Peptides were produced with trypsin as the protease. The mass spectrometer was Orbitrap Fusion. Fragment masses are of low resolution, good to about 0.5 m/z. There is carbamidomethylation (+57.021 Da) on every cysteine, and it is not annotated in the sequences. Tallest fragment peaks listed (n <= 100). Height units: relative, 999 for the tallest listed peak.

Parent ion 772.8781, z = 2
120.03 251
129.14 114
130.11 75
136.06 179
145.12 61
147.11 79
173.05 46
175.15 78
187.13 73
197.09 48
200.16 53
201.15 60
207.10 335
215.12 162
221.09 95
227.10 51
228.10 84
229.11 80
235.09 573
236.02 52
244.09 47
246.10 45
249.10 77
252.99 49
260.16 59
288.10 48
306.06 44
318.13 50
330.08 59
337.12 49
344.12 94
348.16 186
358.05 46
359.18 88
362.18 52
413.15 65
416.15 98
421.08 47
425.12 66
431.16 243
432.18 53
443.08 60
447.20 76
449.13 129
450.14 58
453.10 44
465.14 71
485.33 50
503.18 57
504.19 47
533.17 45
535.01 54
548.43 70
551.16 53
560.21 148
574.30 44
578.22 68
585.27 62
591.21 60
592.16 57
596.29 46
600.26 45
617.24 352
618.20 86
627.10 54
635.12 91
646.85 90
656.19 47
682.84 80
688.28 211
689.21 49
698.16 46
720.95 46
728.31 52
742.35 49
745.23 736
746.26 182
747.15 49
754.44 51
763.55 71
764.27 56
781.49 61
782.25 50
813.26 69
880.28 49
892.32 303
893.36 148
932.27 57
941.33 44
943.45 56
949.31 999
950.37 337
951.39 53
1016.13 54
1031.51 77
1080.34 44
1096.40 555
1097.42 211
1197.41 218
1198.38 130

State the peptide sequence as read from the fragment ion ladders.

Precursor m/z 772.8781 at 2+ works out to 1543.742 Da neutral mass.

Take water plus a proton (19.018) as the start and read the y series from the C-terminus:
y1 175.15: +156.13 = R
y3 359.18: +184.03 = possibly A + L/I, or P + S
y4 416.15: +56.97 = G
y5 503.18: +87.03 = S
y6 560.21: +57.03 = G
y7 617.24: +57.03 = G
y8 688.28: +71.04 = A
y9 745.23: +56.95 = G
y10 892.32: +147.09 = F
y11 949.31: +56.99 = G
y12 1096.40: +147.09 = F
y13 1197.41: +101.01 = T
MH+ exceeds the last y ion by 347.34, corresponding to a gap, left open

Reading from the N-terminal end, the b series starts at a proton (1.007):
b2 235.09: +234.08 = possibly A + Y, or F + S, or H + P, or M(+15.99) + S
b3 348.16: +113.07 = L/I
b4 449.13: +100.97 = T
b5 596.29: +147.16 = F

Combined: [gap 234.08]LTFGFGAGGSG[gap 184.03]R. These steps give only the mass of each gap. Leu and Ile weigh the same, so both are written L.

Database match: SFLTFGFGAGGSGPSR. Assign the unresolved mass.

The gap of 234.08 is SF, calculated 234.100.
The gap of 184.03 is PS, calculated 184.085.
Calculated mass 1543.742 Da; observed 1543.742 Da.

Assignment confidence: confident
Peak annotations:
F immonium: 120.03
y1: 175.15
a2: 207.10
b2: 235.09
y2-H2O: 244.09
b3-H2O: 330.08
b3: 348.16
y3: 359.18
y4: 416.15
a4: 421.08
b4-H2O: 431.16
b4: 449.13
y5: 503.18
y6: 560.21
b5-H2O: 578.22
b5: 596.29
y7-NH3: 600.26
y7: 617.24
y7 iso1: 618.20
b6-H2O: 635.12
y14-H2O 2+: 646.85
y8: 688.28
y8 iso1: 689.21
y9-NH3: 728.31
y9: 745.23
y9 iso1: 746.26
y10: 892.32
y10 iso1: 893.36
y11: 949.31
y11 iso1: 950.37
y12: 1096.40
y12 iso1: 1097.42
y13: 1197.41
y13 iso1: 1198.38